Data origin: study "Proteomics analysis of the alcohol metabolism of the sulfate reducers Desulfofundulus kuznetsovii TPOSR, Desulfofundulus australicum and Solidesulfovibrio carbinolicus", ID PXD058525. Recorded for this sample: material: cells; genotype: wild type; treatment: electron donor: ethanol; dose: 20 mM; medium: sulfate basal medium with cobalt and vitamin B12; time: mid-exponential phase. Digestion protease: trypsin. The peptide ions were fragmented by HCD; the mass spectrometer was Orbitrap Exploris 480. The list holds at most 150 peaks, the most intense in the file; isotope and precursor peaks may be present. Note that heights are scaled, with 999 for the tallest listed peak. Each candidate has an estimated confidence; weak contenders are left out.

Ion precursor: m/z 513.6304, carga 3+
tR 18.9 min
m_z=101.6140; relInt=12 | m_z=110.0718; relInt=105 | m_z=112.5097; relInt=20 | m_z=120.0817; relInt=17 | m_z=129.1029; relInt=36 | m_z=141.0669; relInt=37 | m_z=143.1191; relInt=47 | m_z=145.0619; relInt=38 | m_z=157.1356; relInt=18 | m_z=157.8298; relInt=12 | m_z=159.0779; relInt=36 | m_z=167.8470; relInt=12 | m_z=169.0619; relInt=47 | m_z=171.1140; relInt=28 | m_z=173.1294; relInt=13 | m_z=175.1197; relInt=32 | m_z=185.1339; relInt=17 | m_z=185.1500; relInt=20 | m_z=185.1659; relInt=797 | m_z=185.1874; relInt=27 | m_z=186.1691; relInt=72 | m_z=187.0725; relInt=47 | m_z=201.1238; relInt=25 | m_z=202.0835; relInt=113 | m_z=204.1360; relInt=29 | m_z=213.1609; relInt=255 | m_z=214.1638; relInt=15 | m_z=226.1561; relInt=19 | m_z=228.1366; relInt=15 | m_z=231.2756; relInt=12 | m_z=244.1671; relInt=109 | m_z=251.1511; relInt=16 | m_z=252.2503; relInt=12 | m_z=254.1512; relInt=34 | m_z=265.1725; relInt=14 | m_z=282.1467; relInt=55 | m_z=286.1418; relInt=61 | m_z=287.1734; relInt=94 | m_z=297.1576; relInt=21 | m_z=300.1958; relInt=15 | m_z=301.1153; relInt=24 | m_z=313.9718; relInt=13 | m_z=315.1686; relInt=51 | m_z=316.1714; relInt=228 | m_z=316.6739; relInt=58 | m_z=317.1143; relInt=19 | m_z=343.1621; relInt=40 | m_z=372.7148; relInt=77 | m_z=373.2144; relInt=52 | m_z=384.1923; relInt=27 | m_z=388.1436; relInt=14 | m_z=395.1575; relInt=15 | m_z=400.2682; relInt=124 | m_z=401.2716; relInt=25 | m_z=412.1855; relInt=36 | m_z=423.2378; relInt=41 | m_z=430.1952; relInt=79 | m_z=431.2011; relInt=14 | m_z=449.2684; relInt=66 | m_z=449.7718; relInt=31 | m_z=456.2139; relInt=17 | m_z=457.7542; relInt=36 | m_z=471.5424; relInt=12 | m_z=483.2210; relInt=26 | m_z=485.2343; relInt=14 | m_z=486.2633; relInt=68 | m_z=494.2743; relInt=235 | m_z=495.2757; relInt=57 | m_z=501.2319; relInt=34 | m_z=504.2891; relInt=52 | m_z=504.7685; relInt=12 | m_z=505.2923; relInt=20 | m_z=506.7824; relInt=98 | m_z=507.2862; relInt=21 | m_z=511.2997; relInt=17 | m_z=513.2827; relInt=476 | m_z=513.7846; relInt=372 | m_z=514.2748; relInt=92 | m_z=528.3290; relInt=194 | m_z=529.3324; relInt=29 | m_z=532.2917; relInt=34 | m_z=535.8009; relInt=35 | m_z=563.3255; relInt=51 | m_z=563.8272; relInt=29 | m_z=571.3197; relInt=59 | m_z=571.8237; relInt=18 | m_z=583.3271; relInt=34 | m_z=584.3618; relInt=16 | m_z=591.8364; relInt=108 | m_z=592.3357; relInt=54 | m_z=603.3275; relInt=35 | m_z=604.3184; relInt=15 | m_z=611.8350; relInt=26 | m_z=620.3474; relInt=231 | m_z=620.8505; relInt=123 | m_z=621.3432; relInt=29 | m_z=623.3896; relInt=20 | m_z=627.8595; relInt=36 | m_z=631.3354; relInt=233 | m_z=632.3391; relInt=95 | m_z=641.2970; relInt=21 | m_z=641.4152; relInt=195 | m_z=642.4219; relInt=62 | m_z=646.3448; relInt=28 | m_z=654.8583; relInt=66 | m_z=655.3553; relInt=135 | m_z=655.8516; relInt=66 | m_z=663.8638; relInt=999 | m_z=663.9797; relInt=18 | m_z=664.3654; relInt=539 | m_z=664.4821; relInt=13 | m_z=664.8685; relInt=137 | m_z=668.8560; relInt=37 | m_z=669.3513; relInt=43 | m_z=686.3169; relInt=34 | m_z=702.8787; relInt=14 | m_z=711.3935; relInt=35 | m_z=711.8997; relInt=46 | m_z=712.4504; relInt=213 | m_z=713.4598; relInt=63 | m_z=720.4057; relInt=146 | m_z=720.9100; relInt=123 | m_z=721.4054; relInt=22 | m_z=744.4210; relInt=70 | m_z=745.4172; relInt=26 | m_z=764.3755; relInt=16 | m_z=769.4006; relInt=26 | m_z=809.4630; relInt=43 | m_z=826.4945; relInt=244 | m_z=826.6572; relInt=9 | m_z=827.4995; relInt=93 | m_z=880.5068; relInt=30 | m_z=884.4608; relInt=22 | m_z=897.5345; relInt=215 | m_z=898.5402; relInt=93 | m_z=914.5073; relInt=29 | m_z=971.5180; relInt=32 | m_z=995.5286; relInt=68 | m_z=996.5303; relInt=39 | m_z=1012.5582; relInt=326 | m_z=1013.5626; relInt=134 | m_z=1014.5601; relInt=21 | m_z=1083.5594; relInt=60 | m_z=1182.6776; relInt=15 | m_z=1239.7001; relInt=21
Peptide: VLSGGLDANALQRPK, probability 0.99
Mods: none; Formula: C66H115N21O21; Theoretical neutral mass: 1537.8576 Da; Bond coverage: 13 of 14; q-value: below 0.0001; Source protein: Transcription termination factor Rho (rho, A0A4V0YRD9); Location: 281-295; Residues the ladder does not order: P14-K15
Matched peaks:
| m/z | ion |
|---|---|
| 129.1029 | y1-H2O |
| 143.1191 | int GL-CO |
| 145.0619 | int SG |
| 159.0779 | int DA-CO |
| 171.1140 | int GL |
| 173.1294 | int LS-CO |
| 185.1659 | a2 |
| 186.1691 | a2 13C |
| 187.0725 | int DA |
| 201.1238 | int LS |
| 202.0835 | int SGG |
| 213.1609 | b2 |
| 214.1638 | b2 13C |
| 226.1561 | y2-H2O |
| 228.1366 | int GGL |
| 244.1671 | y2 |
| 286.1418 | int GLD |
| 300.1958 | b3 |
| 301.1153 | int DAN |
| 315.1686 | int LSGG |
| 343.1621 | int GGLD |
| 400.2682 | y3 |
| 401.2716 | y3 13C |
| 449.2684 | y8^2+ |
| 449.7718 | y8^2+ 13C |
| 506.7824 | y9^2+ |
| 507.2862 | y9^2+ 13C |
| 511.2997 | y4-NH3 |
| 528.3290 | y4 |
| 529.3324 | y4 13C |
| 563.3255 | y10^2+ |
| 563.8272 | y10^2+ 13C |
| 583.3271 | y11-NH3^2+ |
| 591.8364 | y11^2+ |
| 592.3357 | y11^2+ 13C |
| 611.8350 | y12-NH3^2+ |
| 620.3474 | y12^2+ |
| 620.8505 | y12^2+ 13C |
| 641.4152 | y5 |
| 642.4219 | y5 13C |
| 654.8583 | y13-H2O^2+ |
| 655.3553 | y13-NH3^2+ |
| 655.8516 | y13-NH3^2+ 13C |
| 663.8638 | y13^2+ |
| 664.3654 | y13^2+ 13C |
| 664.8685 | y13^2+ 13C2 |
| 711.3935 | y14-H2O^2+ |
| 711.8997 | y14-NH3^2+ |
| 712.4504 | y6 |
| 713.4598 | y6 13C |
| 720.4057 | y14^2+ |
| 720.9100 | y14^2+ 13C |
| 721.4054 | y14^2+ 13C2 |
| 809.4630 | y7-NH3 |
| 826.4945 | y7 |
| 827.4995 | y7 13C |
| 880.5068 | y8-NH3 |
| 897.5345 | y8 |
| 898.5402 | y8 13C |
| 995.5286 | y9-NH3 |
| 996.5303 | y9-NH3 13C |
| 1012.5582 | y9 |
| 1013.5626 | y9 13C |
| 1014.5601 | y9 13C2 |